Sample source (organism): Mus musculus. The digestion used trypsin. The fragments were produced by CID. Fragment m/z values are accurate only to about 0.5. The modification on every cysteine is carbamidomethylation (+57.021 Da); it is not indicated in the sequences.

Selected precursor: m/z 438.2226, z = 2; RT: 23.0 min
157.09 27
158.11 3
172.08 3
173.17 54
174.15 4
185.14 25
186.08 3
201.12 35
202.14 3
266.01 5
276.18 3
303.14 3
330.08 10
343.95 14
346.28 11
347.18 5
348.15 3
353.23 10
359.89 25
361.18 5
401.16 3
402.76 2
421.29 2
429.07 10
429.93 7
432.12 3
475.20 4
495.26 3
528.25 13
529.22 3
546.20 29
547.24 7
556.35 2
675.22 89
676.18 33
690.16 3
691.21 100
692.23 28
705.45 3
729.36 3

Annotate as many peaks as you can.
a2 at 157.09; b2 at 185.14; b3-H2O at 330.08; y5++ at 346.28; y6++ at 402.76; precursor-H2O++ at 429.07; y4 at 528.25; y4 M+1 at 529.22; y5 at 691.21; y5 M+1 at 692.23

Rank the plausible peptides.
1. AIYNNM(ox)K(+6): 95%

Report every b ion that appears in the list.
b2.

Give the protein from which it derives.
Sarcoplasmic/endoplasmic reticulum calcium ATPase 1 (Atp2a1, Q8R429), residues 752 to 758; it is shared, with other genes numbering 2.

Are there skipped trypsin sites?
None were missed.

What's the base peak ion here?
The identity of the m/z 691.21 peak is y5: the last 5 residues (YNNMK), charge 1+.